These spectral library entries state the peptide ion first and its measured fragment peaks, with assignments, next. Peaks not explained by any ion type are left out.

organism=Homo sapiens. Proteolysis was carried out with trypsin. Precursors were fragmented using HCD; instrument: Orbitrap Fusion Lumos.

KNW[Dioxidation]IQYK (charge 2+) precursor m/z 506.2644
129.10 <100%> <y1-18>
130.09 <22%> <y1-17>
136.07 <42%> <Y immonium>
147.11 <38%> <y1>
226.12 <9%> <b2-17>
310.18 <33%> <y2>
333.12 <16%> <NW[Dioxidation] internal>
421.21 <16%> <y3-17>
438.24 <9%> <y3>
446.20 <12%> <NW[Dioxidation]I internal>
461.22 <10%> <b3>
497.75 <21%> <p-17^2>
551.31 <10%> <y4>
557.27 <12%> <b4-17>
685.33 <12%> <b5-17>
752.36 <10%> <y5-17>
769.38 <14%> <y5>
883.43 <46%> <y6>
Estimated confidence: very likely

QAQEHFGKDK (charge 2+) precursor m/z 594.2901
129.10 <50%> <y1-18>
130.09 <20%> <y1-17>
147.11 <36%> <y1>
172.11 <14%> <a2>
182.09 <17%> <b2-18>
183.07 <7%> <b2-17>
200.10 <14%> <b2>
262.14 <29%> <y2>
311.13 <17%> <b3-17>
447.25 <22%> <y4>
486.24 <9%> <y8-17^2>
512.23 <11%> <b9-18^2>
512.73 <11%> <b9-17^2>
521.24 <9%> <b9^2>
530.26 <8%> <y9^2>
585.29 <55%> <p-18^2>
585.78 <100%> <p-17^2>
724.30 <9%> <b6-17>
731.38 <22%> <y6>
860.42 <15%> <y7>
909.42 <7%> <b8-17>
971.45 <10%> <y8-17>
988.48 <16%> <y8>
1024.46 <11%> <b9-17>
1059.51 <9%> <y9>
Estimated confidence: near certain